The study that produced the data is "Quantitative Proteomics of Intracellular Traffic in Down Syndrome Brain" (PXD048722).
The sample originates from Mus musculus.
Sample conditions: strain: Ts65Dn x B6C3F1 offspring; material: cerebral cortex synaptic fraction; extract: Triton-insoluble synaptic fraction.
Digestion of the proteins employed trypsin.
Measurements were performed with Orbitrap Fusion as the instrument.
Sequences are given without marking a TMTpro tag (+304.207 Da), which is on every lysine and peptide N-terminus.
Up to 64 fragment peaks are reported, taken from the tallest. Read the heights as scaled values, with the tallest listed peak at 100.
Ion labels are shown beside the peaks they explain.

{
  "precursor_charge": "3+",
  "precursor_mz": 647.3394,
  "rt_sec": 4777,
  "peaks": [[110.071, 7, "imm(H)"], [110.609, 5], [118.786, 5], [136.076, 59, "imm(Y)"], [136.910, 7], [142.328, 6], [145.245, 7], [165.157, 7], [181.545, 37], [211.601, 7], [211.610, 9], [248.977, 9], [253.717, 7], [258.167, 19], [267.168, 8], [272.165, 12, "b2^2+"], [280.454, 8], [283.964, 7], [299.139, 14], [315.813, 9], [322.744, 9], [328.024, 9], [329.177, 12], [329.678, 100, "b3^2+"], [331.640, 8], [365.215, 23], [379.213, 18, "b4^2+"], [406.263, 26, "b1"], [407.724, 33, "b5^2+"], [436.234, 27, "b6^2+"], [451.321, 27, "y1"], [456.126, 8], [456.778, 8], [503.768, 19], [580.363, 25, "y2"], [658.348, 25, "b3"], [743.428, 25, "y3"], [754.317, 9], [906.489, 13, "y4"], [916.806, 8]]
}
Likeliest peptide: THDVGGYYYEK, probability 99%
Mods: only the fixed ones | Chemical formula: C77[13C]14H132N16[15N]4O26 | Mass error: -0.5 ppm | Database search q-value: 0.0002 | Source protein: Microtubule-associated protein 1B (Map1b, P14873) | Organism: Mus musculus | Precursor neutral mass: 1938.996 Da | Residues whose order the peaks leave open: none